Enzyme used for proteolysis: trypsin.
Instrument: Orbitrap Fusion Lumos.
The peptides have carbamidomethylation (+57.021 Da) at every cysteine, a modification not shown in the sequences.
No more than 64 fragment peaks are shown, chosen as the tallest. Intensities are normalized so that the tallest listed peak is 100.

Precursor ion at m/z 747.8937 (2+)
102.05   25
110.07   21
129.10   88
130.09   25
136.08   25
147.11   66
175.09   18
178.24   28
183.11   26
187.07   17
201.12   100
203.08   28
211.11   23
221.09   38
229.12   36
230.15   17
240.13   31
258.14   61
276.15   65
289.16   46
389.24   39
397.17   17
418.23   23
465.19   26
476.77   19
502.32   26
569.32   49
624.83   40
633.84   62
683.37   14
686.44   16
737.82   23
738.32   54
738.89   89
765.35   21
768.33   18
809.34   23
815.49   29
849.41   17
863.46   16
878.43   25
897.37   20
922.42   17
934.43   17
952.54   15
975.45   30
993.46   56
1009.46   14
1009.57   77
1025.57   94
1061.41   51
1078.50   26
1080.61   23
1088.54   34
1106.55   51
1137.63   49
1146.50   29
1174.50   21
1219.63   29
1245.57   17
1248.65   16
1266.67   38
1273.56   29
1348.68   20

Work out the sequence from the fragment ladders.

The precursor ion at m/z 747.8937 carries charge 2+, so its neutral mass is 1493.773 Da.

y ladder, starting at 19.018 for water plus a proton, read from the C-terminus:
y1 147.11: +128.09 = K
y2 276.15: +129.04 = E
y3 389.24: +113.09 = L/I
y4 502.32: +113.08 = L/I
y6 686.44: +184.12 = a gap that could be A + L/I
y7 815.49: +129.05 = E
y8 952.54: +137.05 = H
y9 1009.57: +57.03 = G
y10 1080.61: +71.04 = A
y11 1137.63: +57.02 = G
y12 1266.67: +129.04 = E
Last y ion to whole peptide (MH+): 228.11 = a gap that could be D + L/I, or E + V, or M + P

The b series goes from the N-terminus, and its starting value is a proton (1.007):
b2 229.12: +228.11 = a gap that could be D + L/I, or E + V, or M + P
b(n) 809.34: +580.22 = an open gap
b(n) 922.42: +113.08 = L/I
b(n) 993.46: +71.04 = A
b(n) 1106.55: +113.09 = L/I
b(n) 1219.63: +113.08 = L/I
b(n) 1348.68: +129.05 = E
What remains between the final b ion and the whole peptide (MH+, less water)? 128.09 = K

So far the sequence reads {228.11}EGAGHELALLEK, with masses in place of the unread parts. Each L may be isoleucine.

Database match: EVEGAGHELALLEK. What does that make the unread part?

- EV: calculated 228.111, observed 228.11
Whole peptide: calculated 1493.773 Da, measured 1493.773.

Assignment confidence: firm
Peak annotations: y1 at 147.11 | y2 at 276.15 | y3 at 389.24 | y4 at 502.32 | y6 at 686.44 | y7 at 815.49 | y8 at 952.54 | y8(2+) at 476.77 | y9 at 1009.57 | y10 at 1080.61 | y11 at 1137.63 | y11(2+) at 569.32 | y12 at 1266.67 | y12(2+) at 633.84 | y13(2+) at 683.37 | b2 at 229.12 | b8 at 809.34 | b9 at 922.42 | b10 at 993.46 | b11 at 1106.55 | b12 at 1219.63 | b13 at 1348.68 | y1-18 at 129.10 | y1-17 at 130.09 | y2-18 at 258.14 | y12-18 at 1248.65 | y12-18(2+) at 624.83 | b2-18 at 211.11 | b4-18 at 397.17 | b10-18 at 975.45 | b11-18 at 1088.54 | a1 at 102.05 | a2 at 201.12 | parent-18(2+) at 738.89 | int. EG at 187.07 | imm H at 110.07